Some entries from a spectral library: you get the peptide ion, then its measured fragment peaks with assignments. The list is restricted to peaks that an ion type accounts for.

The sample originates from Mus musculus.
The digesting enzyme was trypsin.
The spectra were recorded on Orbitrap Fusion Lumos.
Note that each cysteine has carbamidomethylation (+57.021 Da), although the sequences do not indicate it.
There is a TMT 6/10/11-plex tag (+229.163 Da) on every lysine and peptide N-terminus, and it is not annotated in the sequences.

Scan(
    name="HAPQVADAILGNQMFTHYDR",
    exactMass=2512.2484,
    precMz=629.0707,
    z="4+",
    data=[(120.081, 7, "imm F"), (136.076, 6, "imm Y"), (157.134, 6, "int AI-CO"), (159.077, 4, "int AD-CO"), (171.113, 4, "int VA"), (175.119, 28, "y1"), (185.129, 4, "int AI"), (187.072, 12, "int AD"), (198.124, 4, "int PQ-CO"), (219.637, 6, "b2²⁺"), (226.119, 14, "int PQ"), (230.171, 34, "whole tag"), (239.114, 4, "int TH"), (243.109, 4, "int NQ"), (258.109, 14, "int ADA"), (268.164, 17, "b3²⁺"), (286.141, 6, "int VAD"), (290.147, 6, "y2"), (300.131, 6, "int GNQ"), (300.156, 7, "int DAI"), (325.188, 6, "int PQV"), (332.193, 63, "b4²⁺"), (339.235, 10, "a1"), (357.178, 4, "int VADA"), (367.230, 46, "b1"), (381.728, 17, "b5²⁺"), (410.272, 9, "a2"), (417.246, 5, "b6²⁺"), (438.267, 100, "b2"), (453.210, 14, "y3"), (466.247, 6, "b7-NH3²⁺"), (474.760, 28, "b7²⁺"), (510.279, 6, "b8²⁺"), (573.243, 4, "y4-NH3"), (590.270, 15, "y4"), (635.385, 5, "a4"), (663.379, 29, "b4"), (691.318, 19, "y5"), (838.386, 25, "y6"), (948.512, 5, "b7"), (969.427, 17, "y7"), (1019.549, 5, "b8"), (1080.463, 4, "y8-NH3"), (1097.485, 8, "y8"), (1211.527, 4, "y9"), (1251.528, 5, "y10-NH3"), (1268.551, 19, "y10"), (1381.634, 10, "y11")]
)
Confidence in the match: 0.99

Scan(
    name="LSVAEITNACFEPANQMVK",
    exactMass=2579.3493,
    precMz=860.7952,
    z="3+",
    data=[(120.081, 23, "imm F"), (133.043, 9, "imm C(cam)"), (141.103, 9, "int PA-CO"), (169.097, 12, "int PA"), (186.088, 6, "int NA"), (197.129, 5, "int IT-H2O"), (201.087, 3, "int AE"), (215.139, 3, "int IT"), (216.098, 9, "int TN"), (230.171, 39, "whole tag"), (232.075, 3, "int AC"), (243.109, 8, "int NQ"), (277.119, 5, "int FE"), (280.112, 10, "int CF-CO"), (283.141, 11, "int PAN"), (287.135, 7, "int TNA"), (308.107, 5, "int CF"), (315.260, 6, "a1"), (343.255, 13, "b1"), (376.277, 53, "y1"), (411.199, 10, "int PANQ"), (430.287, 19, "b2"), (437.150, 4, "int CFE"), (475.345, 36, "y2"), (501.361, 8, "a3"), (511.345, 4, "b3-H2O"), (529.356, 29, "b3"), (542.240, 3, "int PANQM"), (572.398, 3, "a4"), (600.393, 39, "b4"), (606.386, 26, "y3"), (701.441, 15, "a5"), (717.418, 4, "y4-NH3"), (729.436, 100, "b5"), (734.445, 8, "y4"), (814.525, 8, "a6"), (842.520, 30, "b6"), (848.487, 11, "y5"), (919.524, 5, "y6"), (925.556, 9, "b7-H2O"), (943.567, 14, "b7"), (999.551, 4, "y7-NH3"), (1016.577, 27, "y7"), (1039.599, 4, "b8-H2O"), (1057.610, 12, "b8"), (1128.645, 9, "b9"), (1288.677, 3, "b10")]
)
Confidence in the match: 0.99

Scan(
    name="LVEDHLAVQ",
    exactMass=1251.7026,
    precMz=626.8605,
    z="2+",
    data=[(147.077, 12, "y1"), (185.129, 2, "int LA"), (225.099, 3, "int DH-CO"), (230.171, 11, "whole tag"), (246.145, 5, "y2"), (251.151, 1, "int HL"), (253.094, 1, "int DH"), (315.260, 2, "a1"), (343.255, 6, "b1"), (403.225, 4, "b5-H2O²⁺"), (412.230, 65, "b5²⁺"), (442.324, 6, "b2"), (468.772, 6, "b6²⁺"), (504.292, 4, "b7²⁺"), (543.372, 1, "a3"), (571.367, 8, "b3"), (668.384, 1, "b4-H2O"), (686.394, 100, "b4"), (795.458, 6, "a5"), (805.443, 3, "b5-H2O"), (823.453, 20, "b5"), (936.536, 2, "b6")]
)
Confidence in the match: 0.99

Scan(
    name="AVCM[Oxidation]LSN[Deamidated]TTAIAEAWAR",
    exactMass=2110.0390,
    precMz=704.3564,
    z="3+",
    data=[(133.043, 13, "imm C(cam)"), (158.093, 13, "y1-NH3"), (159.092, 27, "imm W"), (173.092, 11, "int TA"), (175.119, 44, "y1"), (185.129, 12, "int AI"), (217.082, 9, "int N[Deamidated]T"), (229.130, 14, "y2-NH3"), (230.170, 76, "whole tag"), (246.157, 11, "y2"), (258.124, 8, "int AW"), (272.125, 15, "int AEA"), (273.213, 9, "a1"), (301.208, 25, "b1"), (372.282, 10, "a2"), (400.276, 63, "b2"), (415.209, 16, "y3-NH3"), (432.236, 16, "y3"), (503.273, 41, "y4"), (532.312, 10, "a3"), (560.307, 84, "b3"), (632.315, 33, "y5"), (643.344, 29, "b4-CH4SO"), (707.342, 100, "b4"), (756.428, 17, "b5-CH4SO"), (792.433, 11, "a5"), (816.437, 48, "y7"), (820.426, 27, "b5"), (887.474, 44, "y8"), (907.459, 18, "b6"), (958.488, 16, "b7-CH4SO"), (988.521, 33, "y9"), (1022.482, 13, "b7"), (1089.570, 11, "y10"), (1204.593, 11, "y11")]
)
Confidence in the match: 0.99